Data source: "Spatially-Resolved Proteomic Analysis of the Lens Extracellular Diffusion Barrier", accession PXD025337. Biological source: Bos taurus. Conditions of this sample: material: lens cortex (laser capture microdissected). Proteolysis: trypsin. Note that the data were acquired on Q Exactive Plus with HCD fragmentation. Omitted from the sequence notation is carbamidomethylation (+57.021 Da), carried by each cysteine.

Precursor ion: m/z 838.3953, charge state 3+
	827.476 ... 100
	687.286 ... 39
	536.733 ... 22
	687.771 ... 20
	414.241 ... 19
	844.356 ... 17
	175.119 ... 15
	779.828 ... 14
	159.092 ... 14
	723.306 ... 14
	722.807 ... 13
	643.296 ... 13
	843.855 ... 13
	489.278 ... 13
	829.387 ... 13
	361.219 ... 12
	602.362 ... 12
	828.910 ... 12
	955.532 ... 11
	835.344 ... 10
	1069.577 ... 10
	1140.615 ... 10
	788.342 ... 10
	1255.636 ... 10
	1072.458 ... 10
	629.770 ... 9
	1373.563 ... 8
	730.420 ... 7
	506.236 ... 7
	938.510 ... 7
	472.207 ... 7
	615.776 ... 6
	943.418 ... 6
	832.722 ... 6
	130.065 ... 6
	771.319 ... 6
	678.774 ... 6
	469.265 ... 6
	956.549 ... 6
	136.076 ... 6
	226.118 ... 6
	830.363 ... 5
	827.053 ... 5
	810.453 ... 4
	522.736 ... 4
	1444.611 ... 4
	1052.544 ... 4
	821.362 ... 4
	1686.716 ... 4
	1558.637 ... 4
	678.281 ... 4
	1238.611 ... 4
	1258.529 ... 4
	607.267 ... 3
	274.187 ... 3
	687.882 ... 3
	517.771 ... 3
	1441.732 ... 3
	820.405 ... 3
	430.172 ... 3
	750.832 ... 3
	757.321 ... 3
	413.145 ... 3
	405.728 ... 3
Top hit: GEYRHWNEWDANQPQLQSVR
Conf.: 99%
Competing matches: none close
Modifications: none | Molecular formula: C110H157N35O34 | Calculated monoisotopic mass: 2512.1632 Da | Error: +0.3 ppm | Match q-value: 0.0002 | Measured neutral mass: 2512.164 Da
Ions assigned:
mz,ion
175.12,y1
274.19,y2
361.22,y3
489.28,y4
602.36,y5
730.42,y6
827.48,y7
414.24,y7(2+)
955.53,y8
1069.58,y9
1140.62,y10
1255.64,y11
1441.73,y12
506.24,b4
643.30,b5
943.42,b7
472.21,b7(2+)
1072.46,b8
536.73,b8(2+)
1258.53,b9
629.77,b9(2+)
1373.56,b10
687.29,b10(2+)
1444.61,b11
722.81,b11(2+)
1558.64,b12
779.83,b12(2+)
1686.72,b13
843.86,b13(2+)
810.45,y7-NH3
405.73,y7-NH3(2+)
938.51,y8-NH3
469.27,y8-H2O(2+)
1052.54,y9-NH3
1238.61,y11-NH3
678.28,b10-H2O(2+)
678.77,b10-NH3(2+)
771.32,b12-NH3(2+)
835.34,b13-NH3(2+)
832.72,precursor-NH3(3+)
226.12,QP internal
430.17,WNE internal
136.08,imm(Y)
159.09,imm(W)
723.31,b11(2+) iso1
844.36,b13(2+) iso1